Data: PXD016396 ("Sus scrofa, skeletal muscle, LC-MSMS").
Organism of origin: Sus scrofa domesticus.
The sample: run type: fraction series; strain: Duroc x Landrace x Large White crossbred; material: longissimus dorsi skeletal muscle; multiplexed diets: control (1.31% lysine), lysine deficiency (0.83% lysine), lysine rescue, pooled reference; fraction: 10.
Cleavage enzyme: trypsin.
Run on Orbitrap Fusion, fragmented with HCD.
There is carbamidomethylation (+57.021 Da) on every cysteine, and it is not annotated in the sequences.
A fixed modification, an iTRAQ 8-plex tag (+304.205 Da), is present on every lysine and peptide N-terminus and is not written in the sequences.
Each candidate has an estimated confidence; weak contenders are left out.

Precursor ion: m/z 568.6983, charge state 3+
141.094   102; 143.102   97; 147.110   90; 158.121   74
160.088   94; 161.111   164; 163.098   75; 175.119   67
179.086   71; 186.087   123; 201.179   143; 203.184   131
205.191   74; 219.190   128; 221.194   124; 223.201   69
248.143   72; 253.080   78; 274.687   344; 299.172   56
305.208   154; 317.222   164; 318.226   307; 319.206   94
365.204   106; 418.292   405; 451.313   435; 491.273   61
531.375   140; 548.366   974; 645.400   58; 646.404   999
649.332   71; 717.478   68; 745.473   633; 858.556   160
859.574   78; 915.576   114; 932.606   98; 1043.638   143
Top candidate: ILDVLGQIPK (0.99)
Mods: only the fixed ones
Bond coverage: 9 of 9
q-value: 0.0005
Precursor neutral mass: 1703.073 Da
Order taken from the database: none
Interpreted peaks: int. GQ at 186.087, y2++ at 274.687, whole tag at 305.208, b1+ at 418.292, y1+ at 451.313, b2+ at 531.375, y2+ at 548.366, b3+ at 646.404, a4+ at 717.478, b4+ at 745.473, b5+ at 858.556, b6+ at 915.576, b7+ at 1043.638